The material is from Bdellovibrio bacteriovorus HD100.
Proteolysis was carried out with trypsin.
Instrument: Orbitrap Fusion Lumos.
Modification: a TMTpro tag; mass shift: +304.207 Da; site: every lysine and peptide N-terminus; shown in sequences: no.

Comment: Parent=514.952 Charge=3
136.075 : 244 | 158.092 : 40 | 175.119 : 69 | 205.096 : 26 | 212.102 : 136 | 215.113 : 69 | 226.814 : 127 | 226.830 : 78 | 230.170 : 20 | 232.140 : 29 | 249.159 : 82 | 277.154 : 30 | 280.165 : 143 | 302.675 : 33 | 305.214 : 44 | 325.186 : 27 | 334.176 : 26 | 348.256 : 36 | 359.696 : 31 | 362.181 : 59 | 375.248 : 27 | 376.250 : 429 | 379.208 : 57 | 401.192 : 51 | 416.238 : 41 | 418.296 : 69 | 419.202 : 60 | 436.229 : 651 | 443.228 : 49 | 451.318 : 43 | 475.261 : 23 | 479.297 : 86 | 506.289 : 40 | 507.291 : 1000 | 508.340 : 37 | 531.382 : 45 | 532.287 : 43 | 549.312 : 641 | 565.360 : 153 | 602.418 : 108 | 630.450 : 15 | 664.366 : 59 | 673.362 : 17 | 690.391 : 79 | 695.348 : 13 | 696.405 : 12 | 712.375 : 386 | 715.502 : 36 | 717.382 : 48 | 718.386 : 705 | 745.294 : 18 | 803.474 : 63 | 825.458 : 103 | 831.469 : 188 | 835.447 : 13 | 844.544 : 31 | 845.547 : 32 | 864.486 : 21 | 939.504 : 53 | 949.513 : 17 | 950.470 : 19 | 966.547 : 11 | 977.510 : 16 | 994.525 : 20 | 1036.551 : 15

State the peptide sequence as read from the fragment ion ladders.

The precursor, m/z 514.952 with charge state 3+, has neutral mass 1541.834 Da.

y ions in order from the C-terminus, measured from water plus a proton (19.018):
y1 175.119: +156.101 = R
y2 232.140: +57.021 = G
y3 379.208: +147.068 = F
y4 436.229: +57.021 = G
y5 549.312: +113.083 = L/I
y6 712.375: +163.063 = Y
y7 825.458: +113.083 = L/I
y8 939.504: +114.046 = N
y9 1036.551: +97.047 = P
What remains between the final y ion and the whole peptide (MH+)? 506.29 = a gap that may be A + M, or C + V, or T + T, after taking off the terminal +304.21 (this step gives no order)

We read the b series from the N-terminus, starting from a proton (1.007):
b1 376.250: +375.243 = A with the terminal +304.21
b2 507.291: +131.041 = M
b4 718.386: +211.095 = a gap that may be N + P (this step gives no order)
b5 831.469: +113.083 = L/I
b6 994.525: +163.056 = Y

So the match is AMPNLYIGFGR, and its mass works out to 1541.835 Da. The steps do not tell L from I, so the letters chosen there are not shown by the ladders.

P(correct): 99%
Annotation: 136.08 imm. Y; 158.09 y1-17; 175.12 y1; 205.10 int GF; 212.10 int PN; 215.11 y2-17; 232.14 y2; 249.16 int LY-28; 277.15 int LY; 305.21 intact tag; 325.19 int PNL; 334.18 int YIG; 348.26 a1; 362.18 y3-17; 376.25 b1; 379.21 y3; 419.20 y4-17; 436.23 y4; 479.30 a2; 507.29 b2; 532.29 y5-17; 549.31 y5; 690.39 a4; 695.35 y6-17; 712.38 y6; 718.39 b4; 803.47 a5; 825.46 y7; 831.47 b5; 939.50 y8; 977.51 b6-17; 994.53 b6; 1036.55 y9
Apparently also in the isolation window: ILALEMGGK/3 at m/z 513.99, with 451.32 y1; 508.34 y2; 531.38 b2; 565.36 y3; 602.42 b3; 696.41 y4; 715.50 b4; 844.54 b5